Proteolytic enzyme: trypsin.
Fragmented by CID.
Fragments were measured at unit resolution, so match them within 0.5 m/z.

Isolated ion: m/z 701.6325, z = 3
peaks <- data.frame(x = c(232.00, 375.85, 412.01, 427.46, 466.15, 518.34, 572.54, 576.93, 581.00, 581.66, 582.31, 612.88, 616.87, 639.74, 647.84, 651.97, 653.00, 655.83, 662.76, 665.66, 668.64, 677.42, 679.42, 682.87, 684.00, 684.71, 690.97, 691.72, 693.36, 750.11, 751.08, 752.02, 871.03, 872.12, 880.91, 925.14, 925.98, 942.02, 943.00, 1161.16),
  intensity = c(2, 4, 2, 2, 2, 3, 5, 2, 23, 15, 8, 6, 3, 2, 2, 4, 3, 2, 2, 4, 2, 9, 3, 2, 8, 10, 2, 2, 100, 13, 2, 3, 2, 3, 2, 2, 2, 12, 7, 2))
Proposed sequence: SPAEENNEAPNAEPM[Oxidation]ETEK
Match confidence: 60%
Precursor neutral mass: 2101.876 Da
Explained peaks: 750.11 = y6+, 1161.16 = y10+, 581.00 = y10++, 616.87 = y11++, 871.03 = b8+, 942.02 = b9+, 677.42 = b13++, 751.08 = y6+ iso1, 943.00 = b9+ iso1